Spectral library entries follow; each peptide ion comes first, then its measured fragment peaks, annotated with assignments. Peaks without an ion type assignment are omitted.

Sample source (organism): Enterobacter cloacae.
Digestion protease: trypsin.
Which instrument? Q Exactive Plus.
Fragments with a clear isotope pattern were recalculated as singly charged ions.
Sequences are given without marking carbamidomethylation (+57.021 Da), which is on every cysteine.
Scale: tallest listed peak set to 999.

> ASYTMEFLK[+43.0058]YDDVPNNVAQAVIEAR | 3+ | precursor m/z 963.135
(212.103,68) int. PN
(246.156,75) y2
(261.088,15) int. ME
(279.097,12) int. YD
(304.129,22) b3-H2O
(326.145,131) int. PNN
(362.137,12) int. TME
(375.199,67) y3
(394.125,62) int. YDD
(405.177,28) b4-H2O
(423.187,27) b4
(425.215,107) int. VPNN
(432.263,15) int. FLK[+43.0058]
(488.283,100) y4
(496.251,30) int. PNNVA
(509.208,14) int. TMEF
(536.216,25) b5-H2O
(554.227,12) b5
(565.223,26) int. K[+43.0058]YDD
(587.352,102) y5
(624.313,30) int. PNNVAQ
(655.271,11) a6
(658.389,153) y6
(665.257,33) b6-H2O
(683.268,32) b6
(769.425,19) y7-NH3
(786.449,199) y7
(812.326,46) b7-H2O
(830.336,45) b7
(840.464,16) y8-NH3
(857.485,682) y8
(925.412,62) b8-H2O
(943.424,64) b8
(956.558,120) y9
(1070.602,110) y10
(1096.514,12) b9-H2O
(1097.501,41) b9-NH3
(1114.523,40) b9
(1184.638,82) y11
(1264.667,156) y12-NH3
(1281.692,999) y12
(1380.764,33) y13
(1495.784,23) y14
(1507.643,12) b12
(1606.715,15) b13
(1610.812,24) y15
(1773.875,25) y16
Conf.: 0.90

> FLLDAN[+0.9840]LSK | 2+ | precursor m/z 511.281
(84.082,87) K-NH3 immonium
(86.097,999) L/I immonium
(88.040,16) D immonium
(120.081,602) F immonium
(129.103,96) y1-H2O
(130.087,16) y1-NH3
(147.114,45) y1
(173.129,23) int. LS-CO
(183.113,15) int. LS-H2O
(201.125,36) int. LS
(216.135,14) y2-H2O
(229.118,11) int. LD
(233.165,356) a2
(234.146,51) y2
(261.161,107) b2
(347.230,75) y3
(415.181,13) int. LDAN[+0.9840]
(462.258,58) y4
(502.276,28) parent-H2O++
(533.294,103) y5
(648.321,85) y6
(761.406,229) y7
(874.492,23) y8
Conf.: 0.99